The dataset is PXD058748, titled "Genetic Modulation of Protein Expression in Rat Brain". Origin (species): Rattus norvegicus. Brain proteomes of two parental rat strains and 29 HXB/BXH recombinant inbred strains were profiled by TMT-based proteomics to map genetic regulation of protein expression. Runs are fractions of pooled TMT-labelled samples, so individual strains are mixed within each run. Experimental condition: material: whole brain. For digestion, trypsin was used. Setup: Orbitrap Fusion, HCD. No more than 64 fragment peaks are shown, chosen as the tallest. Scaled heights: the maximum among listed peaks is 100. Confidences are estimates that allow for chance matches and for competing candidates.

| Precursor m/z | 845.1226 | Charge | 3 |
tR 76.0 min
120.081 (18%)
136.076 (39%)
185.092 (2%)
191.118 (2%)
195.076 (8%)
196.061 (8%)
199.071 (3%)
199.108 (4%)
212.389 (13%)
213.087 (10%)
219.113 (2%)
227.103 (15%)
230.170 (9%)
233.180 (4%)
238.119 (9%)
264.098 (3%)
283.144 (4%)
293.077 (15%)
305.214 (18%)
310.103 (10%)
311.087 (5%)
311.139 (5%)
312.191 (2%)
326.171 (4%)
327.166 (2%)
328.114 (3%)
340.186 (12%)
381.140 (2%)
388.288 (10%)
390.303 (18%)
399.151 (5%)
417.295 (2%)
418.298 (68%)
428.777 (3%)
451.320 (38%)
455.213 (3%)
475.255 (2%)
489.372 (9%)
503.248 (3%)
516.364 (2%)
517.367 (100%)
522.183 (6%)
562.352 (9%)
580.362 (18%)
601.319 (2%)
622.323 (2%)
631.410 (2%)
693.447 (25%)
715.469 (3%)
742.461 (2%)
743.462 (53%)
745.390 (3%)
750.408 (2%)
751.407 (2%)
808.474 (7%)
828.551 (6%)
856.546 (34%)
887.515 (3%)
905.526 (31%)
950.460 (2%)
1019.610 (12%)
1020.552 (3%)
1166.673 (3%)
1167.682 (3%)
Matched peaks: y1+ = 451.320, y2+ = 580.362, y3+ = 693.447, y4+ = 808.474, y5+ = 905.526, y6+ = 1020.552, b1+ = 418.298, b2+ = 517.367, b4+ = 743.462, b5+ = 856.546, b6+ = 1019.610, b7+ = 1166.673, y2-H2O+ = 562.352, y5-H2O+ = 887.515, a1+ = 390.303, a2+ = 489.372, a4+ = 715.469, a5+ = 828.551, internal DP-CO = 185.092, internal FA-CO = 191.118, internal PE-CO = 199.108, internal DP = 213.087, internal FA = 219.113, internal PE = 227.103, internal YF-CO = 283.144, internal YF = 311.139, internal VPE = 326.171, internal DPD = 328.114, internal PEI = 340.186, internal PDLE = 455.213, internal PEIY = 503.248, immonium F = 120.081, immonium Y = 136.076, cleaved tag = 305.214, b7+ M+1 = 1167.682
Candidate: [+304.2071]-LVPEIYFAEM[+15.9949]DPDLEK[+304.2071]
Assignment confidence: fairly confident, 90%
Lower-ranked matches: none in contention
Mods: a TMTpro tag on the N-terminus, oxidation on M10 and a TMTpro tag on K16
Chemical formula: C104[13C]14H183N19[15N]4O35S
Backbone bonds with an ion: 12 of 15
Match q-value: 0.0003
Protein match: E3 ubiquitin-protein ligase (Ubr1, D5MTG9)
Measured neutral mass: 2532.346 Da